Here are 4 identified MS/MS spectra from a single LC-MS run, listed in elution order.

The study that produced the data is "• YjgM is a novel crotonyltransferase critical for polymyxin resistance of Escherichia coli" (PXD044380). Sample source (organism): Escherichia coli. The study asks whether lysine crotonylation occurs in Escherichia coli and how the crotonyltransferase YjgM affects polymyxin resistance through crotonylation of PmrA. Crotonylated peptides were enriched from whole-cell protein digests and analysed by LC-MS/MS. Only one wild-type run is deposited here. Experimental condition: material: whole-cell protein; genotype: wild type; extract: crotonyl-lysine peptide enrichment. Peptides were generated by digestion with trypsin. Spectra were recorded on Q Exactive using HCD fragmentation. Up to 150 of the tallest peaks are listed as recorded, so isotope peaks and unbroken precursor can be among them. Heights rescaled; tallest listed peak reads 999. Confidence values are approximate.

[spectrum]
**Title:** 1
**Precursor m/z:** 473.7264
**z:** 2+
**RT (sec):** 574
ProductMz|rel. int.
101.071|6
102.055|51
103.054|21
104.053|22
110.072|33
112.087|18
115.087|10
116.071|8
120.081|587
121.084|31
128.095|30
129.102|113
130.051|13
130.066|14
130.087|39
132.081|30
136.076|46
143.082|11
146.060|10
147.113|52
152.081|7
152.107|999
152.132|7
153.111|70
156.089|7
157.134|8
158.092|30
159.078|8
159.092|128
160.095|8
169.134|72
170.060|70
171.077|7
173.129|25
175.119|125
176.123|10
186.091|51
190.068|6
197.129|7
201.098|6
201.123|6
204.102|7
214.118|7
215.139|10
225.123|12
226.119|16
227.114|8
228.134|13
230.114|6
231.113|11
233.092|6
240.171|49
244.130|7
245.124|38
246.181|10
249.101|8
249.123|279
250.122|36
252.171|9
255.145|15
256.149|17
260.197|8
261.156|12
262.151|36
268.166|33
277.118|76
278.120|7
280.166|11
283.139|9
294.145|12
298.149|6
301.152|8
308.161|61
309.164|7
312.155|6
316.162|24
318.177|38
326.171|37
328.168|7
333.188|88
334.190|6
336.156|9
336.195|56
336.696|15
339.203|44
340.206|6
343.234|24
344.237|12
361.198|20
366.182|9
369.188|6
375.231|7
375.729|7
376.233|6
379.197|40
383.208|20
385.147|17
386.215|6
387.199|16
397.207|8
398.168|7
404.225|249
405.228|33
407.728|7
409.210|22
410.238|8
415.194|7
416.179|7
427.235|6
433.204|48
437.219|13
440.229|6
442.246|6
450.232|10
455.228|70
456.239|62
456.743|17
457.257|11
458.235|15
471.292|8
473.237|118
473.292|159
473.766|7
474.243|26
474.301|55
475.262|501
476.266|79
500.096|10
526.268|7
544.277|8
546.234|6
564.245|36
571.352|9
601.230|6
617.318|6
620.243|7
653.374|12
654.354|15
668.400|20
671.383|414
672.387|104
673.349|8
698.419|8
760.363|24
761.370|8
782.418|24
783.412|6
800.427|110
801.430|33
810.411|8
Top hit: WK(+68.03)MDGNK
Confidence in the match: very likely, 90%
Precursor error: +0.4 ppm; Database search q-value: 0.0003; Neutral mass: 945.438 Da
Peak identities: immonium M 104.053, y1-H2O 129.102, y1-NH3 130.087, y1 147.113, immonium W 159.092, immonium W 13C 160.095, y2-NH3 244.130, y2 261.156, y3-NH3 301.152, y3 318.177, b2-NH3 366.182, b2 383.208, y4-H2O 415.194, y4-NH3 416.179, y4 433.204, y5-H2O 546.234, y5 564.245, y6 760.363, y6 13C 761.370

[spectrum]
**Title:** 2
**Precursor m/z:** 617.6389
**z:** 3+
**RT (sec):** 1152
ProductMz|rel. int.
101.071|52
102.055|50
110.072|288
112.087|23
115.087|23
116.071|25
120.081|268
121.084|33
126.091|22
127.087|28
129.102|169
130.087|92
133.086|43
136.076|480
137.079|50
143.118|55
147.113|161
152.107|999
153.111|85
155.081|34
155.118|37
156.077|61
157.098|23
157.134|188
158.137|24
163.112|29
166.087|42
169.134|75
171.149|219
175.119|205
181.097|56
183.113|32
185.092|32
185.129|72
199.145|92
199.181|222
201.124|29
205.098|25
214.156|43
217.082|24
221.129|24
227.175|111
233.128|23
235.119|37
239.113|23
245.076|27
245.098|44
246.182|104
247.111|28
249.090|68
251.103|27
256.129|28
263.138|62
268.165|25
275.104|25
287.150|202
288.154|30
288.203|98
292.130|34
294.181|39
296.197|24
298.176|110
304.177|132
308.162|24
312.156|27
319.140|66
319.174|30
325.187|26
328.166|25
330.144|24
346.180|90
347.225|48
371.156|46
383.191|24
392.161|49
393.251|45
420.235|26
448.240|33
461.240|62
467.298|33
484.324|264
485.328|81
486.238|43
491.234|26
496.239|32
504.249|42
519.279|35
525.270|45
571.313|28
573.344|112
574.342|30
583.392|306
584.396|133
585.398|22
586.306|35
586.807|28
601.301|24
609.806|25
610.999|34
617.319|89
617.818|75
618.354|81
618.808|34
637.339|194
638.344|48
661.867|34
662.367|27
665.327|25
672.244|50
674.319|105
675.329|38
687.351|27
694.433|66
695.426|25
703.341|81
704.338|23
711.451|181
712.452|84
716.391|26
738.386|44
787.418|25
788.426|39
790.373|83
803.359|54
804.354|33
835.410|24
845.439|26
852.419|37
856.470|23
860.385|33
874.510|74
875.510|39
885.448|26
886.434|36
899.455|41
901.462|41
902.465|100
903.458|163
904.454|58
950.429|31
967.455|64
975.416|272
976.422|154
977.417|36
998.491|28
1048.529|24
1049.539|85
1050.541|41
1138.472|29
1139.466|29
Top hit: VVM(+15.99)TGPSK(+68.03)DNTPM(+15.99)FVK
Confidence in the match: near certain, 99%
Precursor error: -0.3 ppm; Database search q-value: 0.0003; Neutral mass: 1849.895 Da
Peak identities: immonium F 120.081, immonium F 13C 121.084, y1-H2O 129.102, y1-NH3 130.087, y1 147.113, a2 171.149, b2 199.145, y2 246.182, y5²⁺ 319.174, b3-H2O 328.166, b3 346.180, y3 393.251, b5-H2O 486.238, b9-H2O²⁺ 491.234, b5 504.249, y5-CH4SO 573.344, y5-CH4SO 13C 574.342, b6 601.301, y5 637.339, y5 13C 638.344, y11-H2O²⁺ 665.327, y6 738.386, y7-CH4SO 788.426, y7-NH3 835.410, y8-CH4SO 903.458, y8-CH4SO 13C 904.454, y8-NH3 950.429, y8 967.455

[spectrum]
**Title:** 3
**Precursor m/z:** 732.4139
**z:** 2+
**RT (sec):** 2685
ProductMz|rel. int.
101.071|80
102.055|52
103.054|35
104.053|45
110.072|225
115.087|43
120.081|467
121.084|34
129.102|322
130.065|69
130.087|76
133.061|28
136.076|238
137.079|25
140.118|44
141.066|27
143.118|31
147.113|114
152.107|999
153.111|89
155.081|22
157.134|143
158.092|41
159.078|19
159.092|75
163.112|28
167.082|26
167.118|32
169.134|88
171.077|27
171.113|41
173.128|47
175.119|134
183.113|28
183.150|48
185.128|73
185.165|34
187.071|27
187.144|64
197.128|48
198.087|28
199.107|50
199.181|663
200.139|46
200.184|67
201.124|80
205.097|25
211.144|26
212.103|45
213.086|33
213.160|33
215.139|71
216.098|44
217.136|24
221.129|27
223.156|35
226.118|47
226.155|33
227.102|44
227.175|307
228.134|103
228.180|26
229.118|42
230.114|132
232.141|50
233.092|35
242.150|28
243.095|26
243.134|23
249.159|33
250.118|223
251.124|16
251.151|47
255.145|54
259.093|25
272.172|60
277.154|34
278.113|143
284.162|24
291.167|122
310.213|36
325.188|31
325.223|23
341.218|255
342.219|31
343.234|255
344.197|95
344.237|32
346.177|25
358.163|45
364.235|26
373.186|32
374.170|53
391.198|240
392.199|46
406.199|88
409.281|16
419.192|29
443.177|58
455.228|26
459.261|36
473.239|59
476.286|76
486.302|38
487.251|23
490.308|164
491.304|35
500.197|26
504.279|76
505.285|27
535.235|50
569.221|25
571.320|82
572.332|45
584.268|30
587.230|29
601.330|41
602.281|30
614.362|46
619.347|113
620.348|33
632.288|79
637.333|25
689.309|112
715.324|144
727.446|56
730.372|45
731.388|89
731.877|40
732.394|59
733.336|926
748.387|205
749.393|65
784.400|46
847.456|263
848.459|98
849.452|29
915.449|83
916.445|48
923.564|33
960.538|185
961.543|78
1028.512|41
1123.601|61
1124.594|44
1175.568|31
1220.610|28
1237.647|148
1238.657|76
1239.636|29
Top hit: LINYLVEEFK(+68.03)K
Confidence in the match: near certain, 99%
Precursor error: +4.2 ppm; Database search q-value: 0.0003; Neutral mass: 1462.813 Da
Peak identities: immonium E 102.055, immonium F 120.081, immonium F 13C 121.084, y1-H2O 129.102, y1-NH3 130.087, immonium Y 136.076, immonium Y 13C 137.079, y1 147.113, a2 199.181, a2 13C 200.184, b2 227.175, b2 13C 228.180, y2-H2O 325.223, b3 341.218, b3 13C 342.219, y2 343.234, y2 13C 344.237, internal-VEE 358.163, internal-INY 391.198, internal-INY 13C 392.199, internal-EFK(+68.03)-H2O 455.228, internal-EFK(+68.03) 473.239, a4 476.286, b4-NH3 487.251, y3 490.308, b4 504.279, b4 13C 505.285, y4-H2O 601.330, internal-EEFK(+68.03) 602.281, y4 619.347, y4 13C 620.348, y5-H2O 730.372, y5 748.387, y5 13C 749.393, y6 847.456, y6 13C 848.459, y7 960.538, y7 13C 961.543, y8 1123.601, y8 13C 1124.594, y9-NH3 1220.610, y9 1237.647, y9 13C 1238.657

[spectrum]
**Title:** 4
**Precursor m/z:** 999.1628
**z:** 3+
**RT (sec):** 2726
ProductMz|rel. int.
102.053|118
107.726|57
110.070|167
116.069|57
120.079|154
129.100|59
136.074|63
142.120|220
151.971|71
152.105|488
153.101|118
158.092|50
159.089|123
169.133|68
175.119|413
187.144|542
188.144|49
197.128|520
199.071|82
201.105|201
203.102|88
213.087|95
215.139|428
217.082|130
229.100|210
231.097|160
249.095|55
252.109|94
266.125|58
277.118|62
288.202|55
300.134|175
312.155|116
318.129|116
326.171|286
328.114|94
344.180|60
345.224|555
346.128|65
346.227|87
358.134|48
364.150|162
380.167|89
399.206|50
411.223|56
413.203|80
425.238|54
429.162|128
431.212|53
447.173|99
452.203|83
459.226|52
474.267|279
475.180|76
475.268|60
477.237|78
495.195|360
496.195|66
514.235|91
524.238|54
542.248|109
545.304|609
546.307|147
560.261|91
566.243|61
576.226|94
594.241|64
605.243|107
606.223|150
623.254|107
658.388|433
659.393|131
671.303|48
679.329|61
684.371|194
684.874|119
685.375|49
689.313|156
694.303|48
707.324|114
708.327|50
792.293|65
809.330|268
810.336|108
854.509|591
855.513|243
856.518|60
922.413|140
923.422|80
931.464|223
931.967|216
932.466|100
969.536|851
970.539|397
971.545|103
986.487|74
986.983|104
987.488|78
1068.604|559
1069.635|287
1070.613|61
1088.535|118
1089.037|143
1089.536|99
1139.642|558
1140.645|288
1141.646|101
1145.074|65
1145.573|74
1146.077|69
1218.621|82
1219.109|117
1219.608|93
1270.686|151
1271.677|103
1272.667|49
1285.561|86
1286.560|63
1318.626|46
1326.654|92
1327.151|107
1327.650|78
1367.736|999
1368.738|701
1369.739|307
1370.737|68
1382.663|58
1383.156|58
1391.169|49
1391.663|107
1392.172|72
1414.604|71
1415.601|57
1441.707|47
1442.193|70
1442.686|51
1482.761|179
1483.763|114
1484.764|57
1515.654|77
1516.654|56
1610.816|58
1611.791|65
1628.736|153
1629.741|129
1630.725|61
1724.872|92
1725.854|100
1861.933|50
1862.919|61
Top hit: ITESEFLWQHNQDPMAVDK(+68.03)LAEGIR
Confidence in the match: near certain, 99%
Precursor error: +4.0 ppm; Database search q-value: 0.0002; Neutral mass: 2994.467 Da
Peak identities: immonium E 102.053, immonium H 110.070, immonium F 120.079, y1-NH3 158.092, immonium W 159.089, y1 175.119, a2 187.144, b2-H2O 197.128, internal-ES-H2O 199.071, internal-PM-CO 201.105, internal-TE-CO 203.102, internal-DP 213.087, b2 215.139, internal-ES 217.082, internal-PM 229.100, internal-TE 231.097, internal-HN 252.109, internal-QH 266.125, internal-EF 277.118, y2 288.202, internal-DK(+68.03) 312.155, internal-TES 318.129, b3-H2O 326.171, internal-ESE-H2O 328.114, b3 344.180, y3 345.224, internal-ESE 346.128, y3 13C 346.227, internal-NQD 358.134, internal-SEF 364.150, internal-QHN 380.167, internal-PMAV 399.206, internal-VDK(+68.03) 411.223, b4-H2O 413.203, internal-DK(+68.03)L 425.238, b4 431.212, internal-TESE 447.173, internal-WQH 452.203, y4 474.267, y4 13C 475.268, internal-SEFL 477.237, internal-HNQD 495.195, internal-HNQD 13C 496.195, internal-PMAVD 514.235, b5-H2O 542.248, y5 545.304, y5 13C 546.307, b5 560.261, internal-WQHN 566.243, y6 658.388, y6 13C 659.393, a6 679.329, y12²⁺ 684.371, y12²⁺ 13C 684.874, y12²⁺ 13C2 685.375, b6-H2O 689.313, b6 707.324, b6 13C 708.327, y7 854.509, y7 13C 855.513, y7 13C2 856.518, y16²⁺ 931.464, y16²⁺ 13C 931.967, y16²⁺ 13C2 932.466, y8 969.536, y8 13C 970.539, y8 13C2 971.545, y17-H2O²⁺ 986.487, y17-NH3²⁺ 986.983, y17-NH3²⁺ 13C 987.488, y9 1068.604, y18²⁺ 1088.535, y18²⁺ 13C 1089.037, y18²⁺ 13C2 1089.536, y10 1139.642, y10 13C 1140.645, y10 13C2 1141.646, y19²⁺ 1145.074, y19²⁺ 13C 1145.573, y19²⁺ 13C2 1146.077, y20²⁺ 1218.621, y11 1270.686, y22²⁺ 1326.654, y22²⁺ 13C 1327.151, y22²⁺ 13C2 1327.650, y12 1367.736, y12 13C 1368.738, y12 13C2 1369.739, y12 13C3 1370.737, y23-NH3²⁺ 1382.663, y23-NH3²⁺ 13C 1383.156, y23²⁺ 1391.169, y23²⁺ 13C 1391.663, y23²⁺ 13C2 1392.172, y13 1482.761, y13 13C 1483.763, y13 13C2 1484.764, y14 1610.816, b13 1628.736, b13 13C 1629.741, y15 1724.872, y16 1861.933